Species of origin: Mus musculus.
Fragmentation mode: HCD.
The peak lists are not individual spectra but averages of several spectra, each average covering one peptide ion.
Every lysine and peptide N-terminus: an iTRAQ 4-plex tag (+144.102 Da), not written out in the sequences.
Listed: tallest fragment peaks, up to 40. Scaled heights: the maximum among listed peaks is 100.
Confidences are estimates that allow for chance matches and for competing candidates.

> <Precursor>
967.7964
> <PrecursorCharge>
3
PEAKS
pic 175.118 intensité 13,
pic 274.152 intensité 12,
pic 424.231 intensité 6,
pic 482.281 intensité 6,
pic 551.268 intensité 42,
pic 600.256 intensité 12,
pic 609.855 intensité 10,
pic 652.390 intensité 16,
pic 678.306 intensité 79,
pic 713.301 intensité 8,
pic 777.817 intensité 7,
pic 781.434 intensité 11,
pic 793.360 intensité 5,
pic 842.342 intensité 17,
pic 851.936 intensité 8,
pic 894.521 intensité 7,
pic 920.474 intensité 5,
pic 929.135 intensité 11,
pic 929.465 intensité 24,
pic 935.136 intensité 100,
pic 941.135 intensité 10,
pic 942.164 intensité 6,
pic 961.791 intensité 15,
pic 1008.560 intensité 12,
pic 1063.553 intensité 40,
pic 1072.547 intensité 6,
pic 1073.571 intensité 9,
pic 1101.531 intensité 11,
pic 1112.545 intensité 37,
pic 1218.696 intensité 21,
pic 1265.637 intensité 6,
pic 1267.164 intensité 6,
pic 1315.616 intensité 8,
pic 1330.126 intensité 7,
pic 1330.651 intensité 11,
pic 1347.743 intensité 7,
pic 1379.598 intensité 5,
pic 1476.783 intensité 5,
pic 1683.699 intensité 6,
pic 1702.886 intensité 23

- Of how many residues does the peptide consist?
  Its length is 24 residues.

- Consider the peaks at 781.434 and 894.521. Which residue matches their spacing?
  The residue matching the gap of 113.087 is leucine or isoleucine (L/I), residue mass 113.084.

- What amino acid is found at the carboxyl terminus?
  R = arginine.

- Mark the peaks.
  - precursor-H3PO4³⁺, 935.14
- b5, 678.31
- b9-H3PO4²⁺, 551.27
- y19-H3PO4²⁺, 1063.55
- y19²⁺, 1112.55
- y15, 1702.89
- y11, 1218.70
- b13²⁺, 842.34
- y6, 652.39
- precursor-H2O³⁺, 961.79
- y1, 175.12
- y9, 1008.56
- b9²⁺, 600.26
- b1, 274.15
- y7, 781.43
- b9-H3PO4, 1101.53
- y11²⁺, 609.86
- y15²⁺, 851.94
- b11²⁺, 713.30
- b12²⁺, 777.82
- y8, 894.52
- y12, 1347.74
- y23-H3PO4²⁺, 1265.64
- b13, 1683.70
- y4, 482.28
- b13-H3PO4²⁺, 793.36
- y13, 1476.78

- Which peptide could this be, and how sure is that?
  1) ETTSDPSRT(+79.97)PEEEPLNLEGLVAHR	90%
2) ETTSDPS(+79.97)RTPEEEPLNLEGLVAHR	5%
Same sequence; the site is what is uncertain.

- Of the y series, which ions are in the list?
  y1, y4, y6, y7, y8, y9, y11, y12, y13, y15 and y19.

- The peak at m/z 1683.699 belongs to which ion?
  mz=1683.699; ion=b13; description=the first 13 residues (ETTSDPSRTPEEE), charge 1+

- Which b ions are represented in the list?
  b1, b5, b9, b11, b12 and b13.

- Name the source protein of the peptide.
  Tensin-1 (Tns1, E9Q0S6), residues 1007 to 1030.